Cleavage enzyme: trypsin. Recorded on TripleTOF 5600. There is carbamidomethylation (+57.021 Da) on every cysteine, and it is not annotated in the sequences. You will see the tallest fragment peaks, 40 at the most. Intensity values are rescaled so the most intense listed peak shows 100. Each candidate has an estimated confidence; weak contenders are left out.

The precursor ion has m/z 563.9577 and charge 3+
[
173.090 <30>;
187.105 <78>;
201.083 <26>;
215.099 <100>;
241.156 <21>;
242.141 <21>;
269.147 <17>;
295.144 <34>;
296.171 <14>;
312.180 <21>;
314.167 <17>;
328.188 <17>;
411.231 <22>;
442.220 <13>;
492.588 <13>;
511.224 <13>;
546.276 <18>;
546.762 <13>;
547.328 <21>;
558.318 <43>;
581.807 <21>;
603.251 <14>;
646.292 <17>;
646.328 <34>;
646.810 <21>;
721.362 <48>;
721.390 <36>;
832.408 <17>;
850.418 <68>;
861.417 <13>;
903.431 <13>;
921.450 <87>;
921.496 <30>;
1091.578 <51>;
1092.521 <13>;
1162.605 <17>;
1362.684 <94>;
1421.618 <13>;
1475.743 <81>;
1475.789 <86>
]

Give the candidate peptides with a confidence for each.
DVLAEAGLAEYFVHR, 99%

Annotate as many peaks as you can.
- a2, 187.105
- b2, 215.099
- y2, 312.180
- b3, 328.188
- int. AEYF, 511.224
- y9^2, 546.276
- y4, 558.318
- y10^2, 581.807
- y11^2, 646.328
- y5, 721.390
- y6-H2O, 832.408
- y6, 850.418
- y7-H2O, 903.431
- y7, 921.450
- y9, 1091.578
- y10, 1162.605
- y12, 1362.684
- y13, 1475.743

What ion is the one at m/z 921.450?
The signal at m/z 921.450 is annotated y7: the last 7 residues (AEYFVHR), charge 1+.

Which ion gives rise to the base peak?
That's b2 at m/z 215.099, in other words the first 2 residues (DV), charge 1+.